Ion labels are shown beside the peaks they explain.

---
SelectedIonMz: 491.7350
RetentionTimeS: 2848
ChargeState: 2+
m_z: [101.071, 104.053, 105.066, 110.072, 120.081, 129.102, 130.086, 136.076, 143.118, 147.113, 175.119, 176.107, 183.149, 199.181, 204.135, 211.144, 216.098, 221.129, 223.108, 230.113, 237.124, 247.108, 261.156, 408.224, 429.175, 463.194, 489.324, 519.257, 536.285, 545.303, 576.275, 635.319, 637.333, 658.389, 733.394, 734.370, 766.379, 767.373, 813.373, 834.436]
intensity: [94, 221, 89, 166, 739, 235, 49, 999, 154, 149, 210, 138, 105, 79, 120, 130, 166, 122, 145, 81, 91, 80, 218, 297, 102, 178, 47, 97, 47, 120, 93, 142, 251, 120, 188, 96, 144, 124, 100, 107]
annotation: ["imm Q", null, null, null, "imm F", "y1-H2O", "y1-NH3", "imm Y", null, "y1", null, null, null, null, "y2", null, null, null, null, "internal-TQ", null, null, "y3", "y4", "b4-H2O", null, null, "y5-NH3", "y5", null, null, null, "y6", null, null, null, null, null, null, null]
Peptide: (pyro)-QAYTQFGGK
How sure: 0.99
Monoisotopic mass: 981.4556 Da; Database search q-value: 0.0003; From protein: Proteasome subunit alpha type-4 (PSMA4, P25789); Taxon: Homo sapiens; Observed mass: 981.455 Da; Order not fixed by the main ion series: Q1-Y3

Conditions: Taxon: Homo sapiens. The proteins had been digested by trypsin. The experiment used Q Exactive as its mass spectrometer.